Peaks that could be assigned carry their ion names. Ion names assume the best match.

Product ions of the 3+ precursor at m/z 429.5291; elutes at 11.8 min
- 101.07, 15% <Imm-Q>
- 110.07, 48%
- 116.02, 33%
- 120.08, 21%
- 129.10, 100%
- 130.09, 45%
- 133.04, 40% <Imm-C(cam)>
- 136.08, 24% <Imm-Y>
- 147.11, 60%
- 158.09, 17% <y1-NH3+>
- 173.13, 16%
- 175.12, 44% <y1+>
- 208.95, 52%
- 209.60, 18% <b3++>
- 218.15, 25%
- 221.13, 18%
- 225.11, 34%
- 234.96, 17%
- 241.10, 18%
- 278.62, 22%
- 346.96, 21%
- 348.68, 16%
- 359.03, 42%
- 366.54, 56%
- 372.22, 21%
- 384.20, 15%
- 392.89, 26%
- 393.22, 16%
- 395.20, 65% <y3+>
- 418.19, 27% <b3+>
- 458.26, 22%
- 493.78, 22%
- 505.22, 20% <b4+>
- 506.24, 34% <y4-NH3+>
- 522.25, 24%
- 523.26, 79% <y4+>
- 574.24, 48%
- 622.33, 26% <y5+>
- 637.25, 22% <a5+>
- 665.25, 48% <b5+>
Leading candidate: RTC[Carbamidomethyl]SC[Carbamidomethyl]VQGYR [confident, 99%]
Explained intensity: 36%
Bonds covered: 6 of 9
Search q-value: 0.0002
Protein: Vitamin K-dependent protein C (proc, A0A1S3LUK3)
Location: 148-157
Taxon: Salmo salar
Measured neutral mass: 1285.565 Da
Residues the ladder does not order: R1-C3, G8-Y9

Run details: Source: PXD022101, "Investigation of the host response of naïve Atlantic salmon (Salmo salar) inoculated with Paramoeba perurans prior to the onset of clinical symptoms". Species of origin: Salmo salar. The sample: material: blood serum. Proteolytic enzyme: trypsin. The instrument was Q Exactive, and the fragmentation method was HCD.